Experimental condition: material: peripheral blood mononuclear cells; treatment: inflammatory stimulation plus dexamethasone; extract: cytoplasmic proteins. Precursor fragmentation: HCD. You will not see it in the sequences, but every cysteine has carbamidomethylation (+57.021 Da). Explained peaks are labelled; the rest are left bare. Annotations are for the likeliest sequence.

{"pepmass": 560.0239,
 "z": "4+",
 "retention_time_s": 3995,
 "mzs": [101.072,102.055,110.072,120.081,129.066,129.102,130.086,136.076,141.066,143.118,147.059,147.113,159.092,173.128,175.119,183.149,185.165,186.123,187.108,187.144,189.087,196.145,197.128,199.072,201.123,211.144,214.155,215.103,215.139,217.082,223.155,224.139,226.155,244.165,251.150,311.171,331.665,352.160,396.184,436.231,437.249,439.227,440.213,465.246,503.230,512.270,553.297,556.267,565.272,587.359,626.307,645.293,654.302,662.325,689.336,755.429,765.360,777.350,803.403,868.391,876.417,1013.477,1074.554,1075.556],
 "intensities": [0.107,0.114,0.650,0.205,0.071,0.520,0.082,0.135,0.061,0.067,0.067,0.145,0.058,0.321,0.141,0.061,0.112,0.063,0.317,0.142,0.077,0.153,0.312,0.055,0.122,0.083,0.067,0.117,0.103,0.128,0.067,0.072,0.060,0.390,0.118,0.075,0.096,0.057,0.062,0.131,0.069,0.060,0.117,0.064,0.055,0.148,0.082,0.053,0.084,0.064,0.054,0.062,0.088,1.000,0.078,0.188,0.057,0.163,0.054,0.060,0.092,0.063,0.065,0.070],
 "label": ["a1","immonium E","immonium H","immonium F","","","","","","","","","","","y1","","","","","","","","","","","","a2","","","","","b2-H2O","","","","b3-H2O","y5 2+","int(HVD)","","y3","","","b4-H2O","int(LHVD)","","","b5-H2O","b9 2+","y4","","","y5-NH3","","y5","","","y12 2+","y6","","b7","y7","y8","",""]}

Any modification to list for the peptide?
No modification to report.

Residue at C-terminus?
That is arginine (R).

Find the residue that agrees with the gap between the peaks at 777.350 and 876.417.
Gap: 99.067 | Match: valine (V) | Residue mass: 99.068

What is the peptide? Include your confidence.
QLSELHCDKLHVDPENFR [99%]

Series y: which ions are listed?
y1, y3, y4, y5, y6, y7, y8 and y12.

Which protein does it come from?
Hemoglobin subunit delta (HBD, P02042), residues 88 to 105.